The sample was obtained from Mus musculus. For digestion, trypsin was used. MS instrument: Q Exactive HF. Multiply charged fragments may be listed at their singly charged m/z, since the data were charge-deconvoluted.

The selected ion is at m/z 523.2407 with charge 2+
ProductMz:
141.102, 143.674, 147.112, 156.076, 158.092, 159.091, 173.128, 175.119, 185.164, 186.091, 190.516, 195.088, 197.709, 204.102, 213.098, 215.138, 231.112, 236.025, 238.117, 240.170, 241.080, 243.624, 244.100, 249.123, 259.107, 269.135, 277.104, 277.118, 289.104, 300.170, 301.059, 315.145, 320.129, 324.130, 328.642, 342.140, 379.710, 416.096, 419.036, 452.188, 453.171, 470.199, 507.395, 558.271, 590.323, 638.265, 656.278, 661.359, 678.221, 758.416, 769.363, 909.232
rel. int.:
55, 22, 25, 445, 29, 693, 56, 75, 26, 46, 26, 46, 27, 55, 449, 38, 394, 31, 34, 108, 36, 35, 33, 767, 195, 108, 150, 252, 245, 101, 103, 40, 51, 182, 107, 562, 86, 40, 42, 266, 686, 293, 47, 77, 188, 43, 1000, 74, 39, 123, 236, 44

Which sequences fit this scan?
EFLWQEGH (99%)

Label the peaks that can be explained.
156.076 = y1, 159.091 = immonium W, 195.088 = y2-H2O, 213.098 = y2, 249.123 = a2, 259.107 = b2-H2O, 277.118 = b2, 300.170 = LW internal, 315.145 = WQ internal, 320.129 = y5-NH3 2+, 324.130 = y3-H2O, 328.642 = y5 2+, 342.140 = y3, 452.188 = y4-H2O, 453.171 = y4-NH3, 470.199 = y4, 558.271 = b4-H2O, 638.265 = y5-H2O, 656.278 = y5, 769.363 = y6

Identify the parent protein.
Bifunctional glutamate/proline--tRNA ligase (Eprs1, Q8CGC7), residues 1166 to 1173.

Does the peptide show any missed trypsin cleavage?
Missed cleavages: none.

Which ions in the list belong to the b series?
b2.